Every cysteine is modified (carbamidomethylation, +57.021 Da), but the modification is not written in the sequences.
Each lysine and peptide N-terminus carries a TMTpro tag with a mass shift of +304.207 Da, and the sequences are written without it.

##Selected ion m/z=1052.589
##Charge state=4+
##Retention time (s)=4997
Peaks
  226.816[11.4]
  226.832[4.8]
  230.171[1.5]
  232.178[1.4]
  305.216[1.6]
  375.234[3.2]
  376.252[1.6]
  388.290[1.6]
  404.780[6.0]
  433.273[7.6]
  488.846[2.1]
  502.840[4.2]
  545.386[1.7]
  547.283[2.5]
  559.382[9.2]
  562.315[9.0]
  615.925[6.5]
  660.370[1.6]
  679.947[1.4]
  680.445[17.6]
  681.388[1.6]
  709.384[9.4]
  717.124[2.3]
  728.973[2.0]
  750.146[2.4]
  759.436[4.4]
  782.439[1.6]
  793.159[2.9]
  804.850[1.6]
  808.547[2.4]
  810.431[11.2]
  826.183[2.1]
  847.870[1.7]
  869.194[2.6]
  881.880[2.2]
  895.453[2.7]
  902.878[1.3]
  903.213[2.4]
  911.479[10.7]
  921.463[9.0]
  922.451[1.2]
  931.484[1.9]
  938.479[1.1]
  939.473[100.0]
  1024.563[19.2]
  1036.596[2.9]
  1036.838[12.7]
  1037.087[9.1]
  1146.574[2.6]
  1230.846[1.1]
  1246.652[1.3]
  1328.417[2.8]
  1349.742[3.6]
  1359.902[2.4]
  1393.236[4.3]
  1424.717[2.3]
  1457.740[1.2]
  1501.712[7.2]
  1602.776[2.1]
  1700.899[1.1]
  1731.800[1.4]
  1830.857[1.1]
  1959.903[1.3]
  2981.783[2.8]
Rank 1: AKPVLLEPIM(+15.99)KVEVETPEENTGDVIGDLSR - confident
Modifications: oxidation on M10; Monoisotopic mass: 4206.3279 Da; Neutral mass: 4206.327 Da; Order not fixed by the main ion series: P3-V4, I9-K11, P17-E19, N20-T21, G22-D23, G26-D27, L28-R30
Ion assignments:
mz,ion
680.445,b7^2+
559.382,b5^2+
1501.712,y14
615.925,b6^2+
404.780,b2^2+
759.436,y7
502.840,b4^2+
375.234,y3
793.159,b13^3+
1146.574,y11
869.194,b15^3+
547.283,y5
808.547,b2
903.213,b16^3+ iso1
750.146,b12^3+
1424.717,y23^2+
717.124,b11^3+
826.183,b14^3+
728.973,b8^2+
931.484,y9
376.252,b1
305.216,whole tag
660.370,y6
1731.800,y16
1959.903,y18
902.878,b16^3+
1230.846,b6
1830.857,y17

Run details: The enzyme used for digestion was trypsin. For these measurements the instrument was Orbitrap Fusion Lumos.